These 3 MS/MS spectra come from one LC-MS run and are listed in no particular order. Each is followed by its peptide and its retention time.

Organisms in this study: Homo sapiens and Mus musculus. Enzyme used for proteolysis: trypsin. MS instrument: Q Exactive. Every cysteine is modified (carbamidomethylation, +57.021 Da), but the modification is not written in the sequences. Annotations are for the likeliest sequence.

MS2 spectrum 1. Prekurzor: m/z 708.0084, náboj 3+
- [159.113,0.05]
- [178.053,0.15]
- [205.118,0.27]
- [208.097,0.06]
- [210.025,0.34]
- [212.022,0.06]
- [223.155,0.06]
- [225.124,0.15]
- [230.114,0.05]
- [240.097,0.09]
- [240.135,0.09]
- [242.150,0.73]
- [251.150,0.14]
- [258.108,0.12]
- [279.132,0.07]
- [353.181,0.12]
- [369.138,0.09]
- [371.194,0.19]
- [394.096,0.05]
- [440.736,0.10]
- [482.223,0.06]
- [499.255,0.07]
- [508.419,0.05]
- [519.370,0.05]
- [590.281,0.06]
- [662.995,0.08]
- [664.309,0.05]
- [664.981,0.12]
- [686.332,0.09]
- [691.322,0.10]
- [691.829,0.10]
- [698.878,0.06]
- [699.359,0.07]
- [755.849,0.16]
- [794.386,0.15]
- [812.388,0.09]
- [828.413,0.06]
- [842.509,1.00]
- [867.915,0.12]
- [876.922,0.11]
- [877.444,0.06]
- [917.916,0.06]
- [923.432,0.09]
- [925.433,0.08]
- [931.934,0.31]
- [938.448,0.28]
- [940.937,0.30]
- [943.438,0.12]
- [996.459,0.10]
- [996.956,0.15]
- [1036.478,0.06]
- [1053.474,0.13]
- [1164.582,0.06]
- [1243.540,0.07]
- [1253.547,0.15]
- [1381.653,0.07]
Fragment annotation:
m/z 205.118: y2
m/z 225.124: b2-17
m/z 230.114: internal-QE-28
m/z 240.097: internal-QE-18
m/z 242.150: b2
m/z 258.108: internal-QE
m/z 353.181: b3-18
m/z 371.194: b3
m/z 482.223: b4-17
m/z 499.255: b4
m/z 691.322: y14(2+)
m/z 691.829: y14(2+)+i
m/z 755.849: y15(2+)
m/z 794.386: y8
m/z 812.388: y16(2+)
m/z 867.915: y17-17(2+)
m/z 931.934: y18-18(2+)
m/z 938.448: y10
m/z 940.937: y18(2+)
m/z 996.459: y19-17(2+)
m/z 996.956: y19-17(2+)+i
m/z 1053.474: y11
m/z 1253.547: y13
m/z 1381.653: y14
Proposed sequence: LQEQLEKAEDGSSSKEGTSV
ID confidence: near certain, 99%
Eluted at 64.5 min

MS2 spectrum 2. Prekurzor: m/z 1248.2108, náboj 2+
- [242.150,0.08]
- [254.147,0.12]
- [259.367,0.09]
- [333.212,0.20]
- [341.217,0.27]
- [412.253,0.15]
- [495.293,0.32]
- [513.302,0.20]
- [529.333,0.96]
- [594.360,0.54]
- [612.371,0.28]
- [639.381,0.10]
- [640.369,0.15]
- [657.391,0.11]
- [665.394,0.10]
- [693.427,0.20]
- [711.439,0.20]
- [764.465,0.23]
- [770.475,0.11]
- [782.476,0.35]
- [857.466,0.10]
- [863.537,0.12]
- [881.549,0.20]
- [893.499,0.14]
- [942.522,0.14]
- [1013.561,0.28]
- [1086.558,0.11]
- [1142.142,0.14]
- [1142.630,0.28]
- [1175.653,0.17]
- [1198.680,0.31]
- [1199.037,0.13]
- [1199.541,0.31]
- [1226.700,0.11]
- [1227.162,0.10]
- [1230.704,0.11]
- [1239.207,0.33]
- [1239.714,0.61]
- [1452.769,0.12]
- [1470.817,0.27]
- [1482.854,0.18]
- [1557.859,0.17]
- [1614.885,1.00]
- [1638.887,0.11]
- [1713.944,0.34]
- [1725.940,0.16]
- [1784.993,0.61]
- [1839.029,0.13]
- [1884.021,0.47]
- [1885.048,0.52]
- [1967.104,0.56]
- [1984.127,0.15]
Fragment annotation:
m/z 242.150: internal-LQ
m/z 333.212: y3
m/z 341.217: b3
m/z 412.253: b4
m/z 495.293: b5-18
m/z 513.302: b5
m/z 529.333: y5
m/z 594.360: b6-18
m/z 612.371: b6
m/z 639.381: y6-18
m/z 640.369: y6-17
m/z 657.391: y6
m/z 693.427: b7-18
m/z 711.439: b7
m/z 764.465: b8-18
m/z 770.475: y7
m/z 782.476: b8
m/z 857.466: y18(2+)
m/z 863.537: b9-18
m/z 881.549: b9
m/z 942.522: y20(2+)
m/z 1013.561: y10
m/z 1142.142: y24(2+)
m/z 1198.680: y12
m/z 1239.207: precursor-18(2+)
m/z 1239.714: precursor-17(2+)
m/z 1470.817: y15
m/z 1482.854: b16
m/z 1557.859: y16
m/z 1614.885: y17
m/z 1713.944: y18
m/z 1725.940: b19
m/z 1784.993: y19
m/z 1839.029: b20
m/z 1884.021: y20
m/z 1967.104: b21
Proposed sequence: VLQATVVAVGSGSKGKGGEIQPVSVK
ID confidence: near certain, 99%
Eluted at 80.7 min

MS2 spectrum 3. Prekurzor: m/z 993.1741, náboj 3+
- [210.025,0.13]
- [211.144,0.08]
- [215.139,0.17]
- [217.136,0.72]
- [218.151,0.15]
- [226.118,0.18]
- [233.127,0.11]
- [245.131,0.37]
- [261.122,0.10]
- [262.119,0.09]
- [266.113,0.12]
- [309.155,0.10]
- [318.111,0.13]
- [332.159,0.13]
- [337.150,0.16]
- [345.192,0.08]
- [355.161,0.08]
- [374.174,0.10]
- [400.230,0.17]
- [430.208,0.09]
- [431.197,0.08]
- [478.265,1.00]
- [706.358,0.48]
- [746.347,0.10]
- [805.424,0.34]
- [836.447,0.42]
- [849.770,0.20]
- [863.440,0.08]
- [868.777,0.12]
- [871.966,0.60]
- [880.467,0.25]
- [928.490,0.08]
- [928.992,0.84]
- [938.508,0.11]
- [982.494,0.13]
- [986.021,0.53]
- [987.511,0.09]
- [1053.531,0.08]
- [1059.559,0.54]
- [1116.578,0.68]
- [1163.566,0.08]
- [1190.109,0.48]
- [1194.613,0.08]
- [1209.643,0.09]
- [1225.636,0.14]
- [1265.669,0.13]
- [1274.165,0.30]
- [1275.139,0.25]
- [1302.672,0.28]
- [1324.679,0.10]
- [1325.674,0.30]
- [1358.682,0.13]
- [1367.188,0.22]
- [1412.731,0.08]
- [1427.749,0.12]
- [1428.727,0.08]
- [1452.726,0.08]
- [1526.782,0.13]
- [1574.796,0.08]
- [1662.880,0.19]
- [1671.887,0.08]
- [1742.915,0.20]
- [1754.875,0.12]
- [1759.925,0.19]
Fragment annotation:
m/z 217.136: a2
m/z 218.151: y2
m/z 226.118: internal-GPA
m/z 233.127: internal-PY-28
m/z 245.131: b2
m/z 261.122: internal-PY
m/z 262.119: internal-FN
m/z 318.111: internal-MEG
m/z 332.159: internal-PYA
m/z 355.161: internal-EGPA
m/z 374.174: b3
m/z 430.208: internal-PAFN
m/z 431.197: b4
m/z 478.265: y4
m/z 706.358: y6
m/z 746.347: b7
m/z 805.424: y7
m/z 836.447: y16(2+)
m/z 868.777: y25(3+)
m/z 871.966: y17(2+)
m/z 986.021: y19(2+)
m/z 1059.559: y20(2+)
m/z 1116.578: y21(2+)
m/z 1190.109: y22(2+)
m/z 1225.636: y23(2+)
m/z 1274.165: y24(2+)
m/z 1302.672: y25(2+)
m/z 1358.682: y26-17(2+)
m/z 1367.188: y26(2+)
m/z 1671.887: y16
m/z 1742.915: y17
Proposed sequence: IMEGPAFNFLDAPAVRVTGADVPMPYAK
ID confidence: near certain, 99%
Eluted at 134.9 min